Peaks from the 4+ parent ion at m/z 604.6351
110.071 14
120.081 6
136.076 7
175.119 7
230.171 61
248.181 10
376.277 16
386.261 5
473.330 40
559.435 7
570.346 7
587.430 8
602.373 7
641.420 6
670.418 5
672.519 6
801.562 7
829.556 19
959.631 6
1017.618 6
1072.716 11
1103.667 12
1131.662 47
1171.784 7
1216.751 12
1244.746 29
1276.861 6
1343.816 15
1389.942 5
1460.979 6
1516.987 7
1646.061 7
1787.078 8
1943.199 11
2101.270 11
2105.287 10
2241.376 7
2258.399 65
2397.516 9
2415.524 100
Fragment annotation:
m/z 376.277: y1+
m/z 473.330: y2+
m/z 602.373: y3+
m/z 959.631: y4+
m/z 1072.716: y5+
m/z 1171.784: y6+
m/z 587.430: b1+
m/z 829.556: b3+
m/z 1017.618: b5+
m/z 1131.662: b6+
m/z 1244.746: b7+
m/z 1343.816: b8+
m/z 1943.199: b11+
m/z 559.435: a1+
m/z 672.519: a2+
m/z 801.562: a3+
m/z 1103.667: a6+
m/z 1216.751: a7+
m/z 2415.524: precursor+
m/z 230.171: tag ion
Candidates:
1. [+229.1629]-K[+229.1629]LEMGNLVLK[+229.1629]EPK[+229.1629], near certain
PTMs: a TMT 6/10/11-plex tag on the N-terminus, a TMT 6/10/11-plex tag on K1, a TMT 6/10/11-plex tag on K10 and a TMT 6/10/11-plex tag on K13; Formula: C99[13C]16H199N21[15N]4O27S; Theoretical neutral mass: 2414.5106 Da; Share of listed intensity explained: 67%; Bond coverage: 10 of 12; Taxon: Homo sapiens; Precursor neutral mass: 2414.511 Da; Residues whose order the peaks leave open: L2-E3, M4-G5

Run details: Species sampled: Homo sapiens. Experimental condition: strain: iPSC line with NKX2-1 GFP and SFTPC tdTomato reporters; material: iPSC-derived alveolar epithelial type 2 cells; genotype: doxycycline-inducible KRAS G12D in AAVS1; extract: whole proteome; tmt mix: doxycycline vs vehicle. Protease for the digest: trypsin. Measurements were performed with Q Exactive HF-X as the instrument. Processing: isotope clusters collapsed and converted to charge 1; other peaks left as measured.